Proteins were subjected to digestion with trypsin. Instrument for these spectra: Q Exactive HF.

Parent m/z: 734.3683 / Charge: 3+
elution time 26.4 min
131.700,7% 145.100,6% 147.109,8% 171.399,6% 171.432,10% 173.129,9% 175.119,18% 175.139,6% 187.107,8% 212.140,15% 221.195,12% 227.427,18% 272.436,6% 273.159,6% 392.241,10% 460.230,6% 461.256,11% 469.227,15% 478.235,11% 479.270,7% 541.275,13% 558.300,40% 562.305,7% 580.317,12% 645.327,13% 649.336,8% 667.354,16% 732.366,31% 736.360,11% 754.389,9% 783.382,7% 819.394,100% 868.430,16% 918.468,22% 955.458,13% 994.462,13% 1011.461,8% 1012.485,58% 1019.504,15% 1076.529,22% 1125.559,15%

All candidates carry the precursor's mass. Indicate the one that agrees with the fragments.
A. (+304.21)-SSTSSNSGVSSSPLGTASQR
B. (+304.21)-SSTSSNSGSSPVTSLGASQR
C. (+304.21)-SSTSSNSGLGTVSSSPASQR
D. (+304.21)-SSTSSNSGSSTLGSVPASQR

Final answer: C, (+304.21)-SSTSSNSGLGTVSSSPASQR. Matching the b and y ions to the spectrum gives 10 for A, 9 for B, 17 for C and 10 for D.

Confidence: 0.99
Ion assignments: 175.119 y1+; 558.300 y5+; 645.327 y6+; 732.366 y7+; 819.394 y8+; 918.468 y9+; 1019.504 y10+; 1076.529 y11+; 392.241 b1+; 479.270 b2+; 580.317 b3+; 667.354 b4+; 754.389 b5+; 868.430 b6+; 955.458 b7+; 1012.485 b8+; 1125.559 b9+; 541.275 y5-NH3+; 562.305 b3-H2O+; 649.336 b4-H2O+; 994.462 b8-H2O+; 187.107 int. VS